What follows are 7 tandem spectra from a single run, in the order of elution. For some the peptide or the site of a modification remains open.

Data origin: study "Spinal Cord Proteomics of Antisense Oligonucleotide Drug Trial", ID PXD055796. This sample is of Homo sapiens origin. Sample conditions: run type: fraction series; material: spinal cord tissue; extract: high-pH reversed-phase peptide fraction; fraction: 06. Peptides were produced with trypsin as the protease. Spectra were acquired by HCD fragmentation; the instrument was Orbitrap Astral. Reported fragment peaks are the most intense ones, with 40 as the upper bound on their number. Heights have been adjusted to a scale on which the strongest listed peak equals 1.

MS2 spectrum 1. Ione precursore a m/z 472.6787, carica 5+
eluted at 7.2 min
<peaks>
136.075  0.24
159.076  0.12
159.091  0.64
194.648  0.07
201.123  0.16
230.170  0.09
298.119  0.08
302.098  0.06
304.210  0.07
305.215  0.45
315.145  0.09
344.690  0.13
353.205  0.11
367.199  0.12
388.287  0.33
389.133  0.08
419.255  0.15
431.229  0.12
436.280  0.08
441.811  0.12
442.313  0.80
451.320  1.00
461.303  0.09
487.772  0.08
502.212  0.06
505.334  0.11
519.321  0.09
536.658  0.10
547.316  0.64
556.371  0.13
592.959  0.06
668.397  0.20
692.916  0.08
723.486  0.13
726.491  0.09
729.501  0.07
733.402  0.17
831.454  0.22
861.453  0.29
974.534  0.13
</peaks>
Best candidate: [TMTpro]-NQWQLSADDLK[TMTpro]K[TMTpro] isolated at M+1, 0.99
PTMs: a TMTpro tag on the N-terminus, a TMTpro tag on K11 and a TMTpro tag on K12; Order taken from the database: S6-D8, D9-L10
Peak assignments: 451.32 = y1 +K[TMTpro]; 442.31 = y2^2 +K[TMTpro]; 556.37 = y4^2 +DL; 692.92 = y7^2 +SAD; 419.26 = b1 +[TMTpro]-N; 547.32 = b2 +Q; 733.40 = b3 +W; 861.45 = b4 +Q; 974.53 = b5 +L; 519.32 = a2; 159.08 = int(SA); 201.12 = int(LS); 302.10 = int(ADD); 315.15 = int(QW); 389.13 = int(SADD); 159.09 = immonium W; 305.22 = cleaved tag

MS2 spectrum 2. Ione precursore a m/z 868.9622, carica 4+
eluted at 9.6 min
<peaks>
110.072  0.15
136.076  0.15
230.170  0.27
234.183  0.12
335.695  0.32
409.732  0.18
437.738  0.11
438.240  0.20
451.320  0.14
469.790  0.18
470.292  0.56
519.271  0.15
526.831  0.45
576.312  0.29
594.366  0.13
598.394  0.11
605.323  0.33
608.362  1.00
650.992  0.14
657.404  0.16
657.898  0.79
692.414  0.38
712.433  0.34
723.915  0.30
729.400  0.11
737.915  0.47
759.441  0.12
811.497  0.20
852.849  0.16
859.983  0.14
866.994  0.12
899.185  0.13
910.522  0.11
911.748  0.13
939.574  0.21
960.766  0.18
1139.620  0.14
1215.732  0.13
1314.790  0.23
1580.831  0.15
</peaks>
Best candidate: [TMTpro]-LHDFGYRGVSSQ[Deamidated]ETAGIGASAHLVNFK[TMTpro] isolated at M+2, 0.70; else [TMTpro]-LHDFGYRGVSSQETAGIGASAHLVNFK[TMTpro] isolated at M+3, 0.15
Either deamidation, or the instrument picked a heavier isotope.
Peak assignments, assuming the first: 451.32 = y1 +K[TMTpro]; 598.39 = y2 +F; 712.43 = y3 +N; 811.50 = y4 +V; 759.44 = y12^2; 335.70 = b3^2 +[TMTpro]-LHD; 437.74 = b5^2 +FG; 519.27 = b6^2 +Y; 110.07 = immonium H; 136.08 = immonium Y; 438.24 = b5^2 13C

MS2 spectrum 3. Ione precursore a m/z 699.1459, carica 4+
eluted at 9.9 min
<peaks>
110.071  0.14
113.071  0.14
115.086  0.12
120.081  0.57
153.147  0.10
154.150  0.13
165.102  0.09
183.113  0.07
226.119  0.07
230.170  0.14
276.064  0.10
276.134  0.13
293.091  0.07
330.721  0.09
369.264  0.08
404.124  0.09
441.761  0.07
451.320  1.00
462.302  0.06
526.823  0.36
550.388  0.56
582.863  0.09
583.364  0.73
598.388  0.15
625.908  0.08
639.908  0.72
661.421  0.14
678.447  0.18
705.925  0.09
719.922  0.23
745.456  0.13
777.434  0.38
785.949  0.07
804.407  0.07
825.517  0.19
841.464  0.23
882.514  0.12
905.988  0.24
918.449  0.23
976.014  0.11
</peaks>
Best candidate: [TMTpro]-K[TMTpro]WELIC[Carbamidomethyl]DQERFQVK[TMTpro] isolated at M+2, 0.40; else [TMTpro]-K[TMTpro]WELIC[Carbamidomethyl]DQ[Deamidated]ERFQVK[TMTpro] isolated at M+1, 0.40; else [TMTpro]-K[TMTpro]WELIC[Carbamidomethyl]DQERFQ[Deamidated]VK[TMTpro] isolated at M+1, 0.10
Either deamidation, or the instrument picked a heavier isotope.
Peak assignments, assuming the first: 451.32 = y1 +K[TMTpro]; 550.39 = y2 +V; 678.45 = y3 +Q; 825.52 = y4 +F; 369.26 = b1^2 +[TMTpro]-K[TMTpro]; 462.30 = b2^2 +W; 526.82 = b3^2 +E; 583.36 = b4^2 +L; 639.91 = b5^2 +I; 719.92 = b6^2 +C[Carbamidomethyl]; 777.43 = b7^2 +D; 841.46 = b8^2 +Q; 905.99 = b9^2 +E; 661.42 = y3-17; 276.06 = int(C[Carbamidomethyl]D); 276.13 = int(FQ); 404.12 = int(C[Carbamidomethyl]DQ); 120.08 = immonium F

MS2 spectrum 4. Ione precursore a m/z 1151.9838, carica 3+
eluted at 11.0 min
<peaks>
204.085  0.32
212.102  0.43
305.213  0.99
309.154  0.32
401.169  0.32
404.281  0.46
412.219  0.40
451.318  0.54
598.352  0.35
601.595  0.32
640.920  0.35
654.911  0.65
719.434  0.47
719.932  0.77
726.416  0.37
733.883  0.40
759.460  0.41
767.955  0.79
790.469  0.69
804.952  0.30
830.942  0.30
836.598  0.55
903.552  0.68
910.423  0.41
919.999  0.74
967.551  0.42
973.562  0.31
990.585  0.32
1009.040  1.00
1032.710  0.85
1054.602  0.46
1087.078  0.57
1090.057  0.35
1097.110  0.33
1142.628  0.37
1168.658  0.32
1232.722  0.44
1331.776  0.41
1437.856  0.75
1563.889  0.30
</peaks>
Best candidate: [TMTpro]-VK[TMTpro]PVFEEPPNPTNVEISLQQM[Oxidation]K[TMTpro] isolated at M+1, 0.95
PTMs: a TMTpro tag on the N-terminus, a TMTpro tag on K2, oxidation on M21 and a TMTpro tag on K22; Order taken from the database: P3-V4, F5-E6, P9-I16, L18-Q19
Peak assignments: 451.32 = y1 +K[TMTpro]; 598.35 = y2 +M[Oxidation]; 726.42 = y3 +Q; 967.55 = y5 +LQ; 1054.60 = y6 +S; 404.28 = b1 +[TMTpro]-V; 836.60 = b2 +K[TMTpro]; 1032.71 = b4 +PV; 654.91 = b6^2 +FE; 1437.86 = b7 +E; 719.43 = b7^2; 767.96 = b8^2 +P; 790.47 = y4-64; 903.55 = y5-64; 990.59 = y6-64; 1232.72 = y8-64; 1331.78 = y9-64; 759.46 = b8-17^2; 309.15 = int(PPN); 412.22 = int(PTNV); 305.21 = cleaved tag; 719.93 = b7^2 13C

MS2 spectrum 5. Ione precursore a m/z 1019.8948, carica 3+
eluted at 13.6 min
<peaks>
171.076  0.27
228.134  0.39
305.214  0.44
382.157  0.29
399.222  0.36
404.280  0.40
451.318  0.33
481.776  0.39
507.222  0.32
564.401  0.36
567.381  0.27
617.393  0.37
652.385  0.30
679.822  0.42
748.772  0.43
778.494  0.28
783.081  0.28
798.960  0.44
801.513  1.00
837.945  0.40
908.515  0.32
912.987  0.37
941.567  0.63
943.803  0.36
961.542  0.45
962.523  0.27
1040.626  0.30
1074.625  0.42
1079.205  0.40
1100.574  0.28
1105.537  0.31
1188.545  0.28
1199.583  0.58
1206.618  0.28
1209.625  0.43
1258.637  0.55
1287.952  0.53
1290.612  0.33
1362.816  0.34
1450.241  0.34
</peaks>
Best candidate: [TMTpro]-VNVAIC[Carbamidomethyl]LQGTSGPDPTTVYVDLK[TMTpro] isolated at M+2, 0.90
PTMs: a TMTpro tag on the N-terminus, carbamidomethylation on C6 and a TMTpro tag on K23; Order taken from the database: N2-V3, A4-I5, Q8-T17, V20-D21
Peak assignments: 451.32 = y1 +K[TMTpro]; 564.40 = y2 +L; 778.49 = y4 +VD; 941.57 = y5 +Y; 1040.63 = y6 +V; 404.28 = b1 +[TMTpro]-V; 617.39 = b3 +NV; 801.51 = b5 +AI; 961.54 = b6 +C[Carbamidomethyl]; 1074.63 = b7 +L; 399.22 = int(PTTV); 305.21 = cleaved tag

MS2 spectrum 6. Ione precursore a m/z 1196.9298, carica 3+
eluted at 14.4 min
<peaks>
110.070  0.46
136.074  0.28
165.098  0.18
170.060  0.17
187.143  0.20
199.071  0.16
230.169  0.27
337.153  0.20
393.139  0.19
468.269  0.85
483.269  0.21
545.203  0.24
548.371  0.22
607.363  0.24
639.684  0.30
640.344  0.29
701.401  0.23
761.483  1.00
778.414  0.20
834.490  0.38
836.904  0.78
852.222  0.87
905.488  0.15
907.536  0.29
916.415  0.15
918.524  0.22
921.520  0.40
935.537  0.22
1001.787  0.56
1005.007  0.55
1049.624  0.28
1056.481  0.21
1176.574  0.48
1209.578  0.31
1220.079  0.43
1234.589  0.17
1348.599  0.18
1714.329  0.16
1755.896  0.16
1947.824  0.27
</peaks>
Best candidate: [TMTpro]-STLIDTLFNTNFEDYESSHFC[Carbamidomethyl]PNVK[TMTpro] isolated at M+2, 0.60
Peak assignments: 761.48 = y4; 921.52 = y5 +C[Carbamidomethyl]; 834.49 = b5; 935.54 = b6 +T; 907.54 = a6; 110.07 = immonium H; 136.07 = immonium Y

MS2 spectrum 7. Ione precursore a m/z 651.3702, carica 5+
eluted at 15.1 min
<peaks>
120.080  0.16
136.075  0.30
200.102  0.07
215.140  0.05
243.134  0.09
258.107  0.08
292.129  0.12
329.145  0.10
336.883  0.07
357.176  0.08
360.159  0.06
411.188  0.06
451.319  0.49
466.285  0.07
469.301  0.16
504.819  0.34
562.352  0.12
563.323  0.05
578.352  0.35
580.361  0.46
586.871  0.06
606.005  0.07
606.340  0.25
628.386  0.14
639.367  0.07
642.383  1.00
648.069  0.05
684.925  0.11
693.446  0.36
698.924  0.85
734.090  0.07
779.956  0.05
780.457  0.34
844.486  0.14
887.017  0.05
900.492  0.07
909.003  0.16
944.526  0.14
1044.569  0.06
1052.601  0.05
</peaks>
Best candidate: [TMTpro]-K[TMTpro]AEAFQLYQEAAQLDMLLEK[TMTpro] isolated at M+1, 0.99
PTMs: a TMTpro tag on the N-terminus, a TMTpro tag on K1 and a TMTpro tag on K20; Order taken from the database: K1-E3, A12-L14, D15-L17
Peak assignments: 451.32 = y1 +K[TMTpro]; 580.36 = y2 +E; 693.45 = y3 +L; 1052.60 = y6 +DML; 469.30 = b3^2 +[TMTpro]-K[TMTpro]AE; 504.82 = b4^2 +A; 578.35 = b5^2 +F; 642.38 = b6^2 +Q; 698.92 = b7^2 +L; 780.46 = b8^2 +Y; 844.49 = b9^2 +Q; 909.00 = b10^2 +E; 944.53 = b11^2 +A; 562.35 = y2-18; 900.49 = b10-17^2; 200.10 = int(AQ); 215.14 = int(LE-28); 243.13 = int(LE); 258.11 = int(QE); 292.13 = int(YQ); 329.15 = int(QEA); 357.18 = int(QLD); 360.16 = int(LDM); 120.08 = immonium F; 136.08 = immonium Y